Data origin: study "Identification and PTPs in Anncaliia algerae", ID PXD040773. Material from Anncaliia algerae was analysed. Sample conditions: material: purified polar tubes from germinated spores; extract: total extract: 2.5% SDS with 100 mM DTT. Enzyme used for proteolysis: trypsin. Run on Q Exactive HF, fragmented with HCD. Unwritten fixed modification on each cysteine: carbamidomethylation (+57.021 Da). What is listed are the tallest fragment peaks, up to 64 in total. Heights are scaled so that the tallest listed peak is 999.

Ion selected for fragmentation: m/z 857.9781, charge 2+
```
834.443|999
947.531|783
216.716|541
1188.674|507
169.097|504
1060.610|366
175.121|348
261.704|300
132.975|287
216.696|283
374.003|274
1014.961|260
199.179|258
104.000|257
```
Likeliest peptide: APASTVQLLGAEAALFR
Posterior probability: 90%
Mods: none
Molecular formula: C77H127N21O23
Precursor error: +0.2 ppm
Backbone bonds with an ion: 6 of 16
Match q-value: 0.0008
Protein match: Nop domain-containing protein (H312_00104, A0A059F638)
Observed mass: 1713.942 Da
Order not shown by the fragments: A1-P2, A3-V6, G10-F16
Identified fragments:
834.44 y8
947.53 y9
1188.67 y11
169.10 b2
1060.61 y10
175.12 y1